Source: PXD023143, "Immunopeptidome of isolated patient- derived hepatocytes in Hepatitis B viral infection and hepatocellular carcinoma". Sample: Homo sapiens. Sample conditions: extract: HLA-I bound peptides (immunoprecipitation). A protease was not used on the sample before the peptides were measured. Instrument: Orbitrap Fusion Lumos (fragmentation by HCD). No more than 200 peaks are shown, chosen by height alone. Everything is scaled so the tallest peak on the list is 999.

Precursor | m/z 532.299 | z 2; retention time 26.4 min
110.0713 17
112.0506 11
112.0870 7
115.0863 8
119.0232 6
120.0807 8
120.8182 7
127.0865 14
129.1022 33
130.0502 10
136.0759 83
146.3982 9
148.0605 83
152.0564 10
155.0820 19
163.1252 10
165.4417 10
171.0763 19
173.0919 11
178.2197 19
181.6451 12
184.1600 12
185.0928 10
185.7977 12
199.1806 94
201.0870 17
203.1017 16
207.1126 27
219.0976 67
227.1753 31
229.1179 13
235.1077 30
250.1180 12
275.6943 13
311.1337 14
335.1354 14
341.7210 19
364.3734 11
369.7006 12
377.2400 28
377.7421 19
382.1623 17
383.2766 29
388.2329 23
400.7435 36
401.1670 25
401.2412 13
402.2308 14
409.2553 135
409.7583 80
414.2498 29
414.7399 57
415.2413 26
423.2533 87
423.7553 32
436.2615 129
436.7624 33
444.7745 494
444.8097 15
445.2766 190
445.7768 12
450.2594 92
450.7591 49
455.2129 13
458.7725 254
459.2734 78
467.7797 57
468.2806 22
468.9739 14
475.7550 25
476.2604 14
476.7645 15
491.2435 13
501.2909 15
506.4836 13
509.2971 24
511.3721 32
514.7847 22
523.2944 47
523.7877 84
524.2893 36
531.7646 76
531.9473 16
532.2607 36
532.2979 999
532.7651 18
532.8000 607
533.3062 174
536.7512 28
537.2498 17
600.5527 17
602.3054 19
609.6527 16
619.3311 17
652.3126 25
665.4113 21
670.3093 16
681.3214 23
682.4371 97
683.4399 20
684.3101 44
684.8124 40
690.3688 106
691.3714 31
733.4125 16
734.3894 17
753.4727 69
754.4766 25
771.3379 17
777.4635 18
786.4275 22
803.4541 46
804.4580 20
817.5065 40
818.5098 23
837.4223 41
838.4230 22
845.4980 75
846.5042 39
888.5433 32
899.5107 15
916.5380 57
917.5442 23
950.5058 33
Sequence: LLRKGNYAE [very strong, 99%]
Modified residues: none; Molecular formula: C47H78N14O14; Precursor neutral mass: 1062.583 Da; Stretches of unproven order: G5-N6
Fragment annotation: 532.2979 is precursor(2+); 532.8000 is precursor(2+) isotope; 458.7725 is b8(2+); 533.3062 is precursor(2+) 2nd isotope; 682.4371 is b6; 199.1806 is a2; 450.2594 is b8-NH3(2+); 423.2533 is b7(2+); 523.7877 is precursor-NH3(2+); 136.0759 is Y immonium; 148.0605 is y1; 459.2734 is b8(2+) isotope; 845.4980 is b7; 219.0976 is y2; 414.7399 is b7-NH3(2+); 916.5380 is b8; 450.7591 is b8-NH3(2+) isotope; 523.2944 is precursor-H2O(2+); 837.4223 is y7; 817.5065 is a7; 846.5042 is b7 isotope; 524.2893 is precursor-NH3(2+) isotope; 950.5058 is y8; 423.7553 is b7(2+) isotope; 888.5433 is a8; 511.3721 is b4; 227.1753 is b2; 235.1077 is internal YA; 414.2498 is b7-H2O(2+); 383.2766 is b3; 207.1126 is internal YA-CO; 415.2413 is b7-NH3(2+) isotope; 475.7550 is y8(2+); 818.5098 is a7 isotope; 917.5442 is b8 isotope; 681.3214 is y6; 838.4230 is y7 isotope; 665.4113 is b6-NH3; 683.4399 is b6 isotope; 341.7210 is b6(2+); 201.0870 is y2-H2O; 382.1623 is y3; 899.5107 is b8-NH3; 476.7645 is y8(2+) 2nd isotope; 335.1354 is internal GNY; 476.2604 is y8(2+) isotope; 275.6943 is b5-H2O(2+); 130.0502 is y1-H2O; 112.0870 is R-NH3 immonium